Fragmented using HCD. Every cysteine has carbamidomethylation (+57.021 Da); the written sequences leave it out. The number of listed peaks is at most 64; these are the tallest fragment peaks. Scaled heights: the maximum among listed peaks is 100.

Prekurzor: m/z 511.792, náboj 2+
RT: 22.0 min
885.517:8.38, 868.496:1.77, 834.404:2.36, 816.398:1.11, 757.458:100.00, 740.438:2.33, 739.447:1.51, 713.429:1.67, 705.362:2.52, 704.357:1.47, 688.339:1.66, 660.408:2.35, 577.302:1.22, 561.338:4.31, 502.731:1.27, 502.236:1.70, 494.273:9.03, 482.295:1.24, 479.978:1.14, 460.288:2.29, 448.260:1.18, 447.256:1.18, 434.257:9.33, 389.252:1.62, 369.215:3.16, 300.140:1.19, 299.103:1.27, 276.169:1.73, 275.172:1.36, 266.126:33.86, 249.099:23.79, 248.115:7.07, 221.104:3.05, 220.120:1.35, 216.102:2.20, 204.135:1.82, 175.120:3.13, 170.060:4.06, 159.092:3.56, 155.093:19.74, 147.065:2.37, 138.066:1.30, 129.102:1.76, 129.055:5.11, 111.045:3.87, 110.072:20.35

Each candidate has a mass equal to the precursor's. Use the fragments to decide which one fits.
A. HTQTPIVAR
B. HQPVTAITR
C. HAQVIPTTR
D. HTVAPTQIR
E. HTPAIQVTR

It is B, HQPVTAITR.

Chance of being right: 0.99
Identified fragments:
mz,ion
757.458,y7
266.126,b2
249.099,b2-NH3
110.072,immonium H
434.257,y8-H2O(2+)
885.517,y8
248.115,b2-H2O
561.338,y5
369.215,internal PVTA
175.120,y1
660.408,y6
740.438,y7-NH3
460.288,y4
868.496,y8-NH3
276.169,y2
389.252,y3
739.447,y7-H2O
482.295,internal PVTAI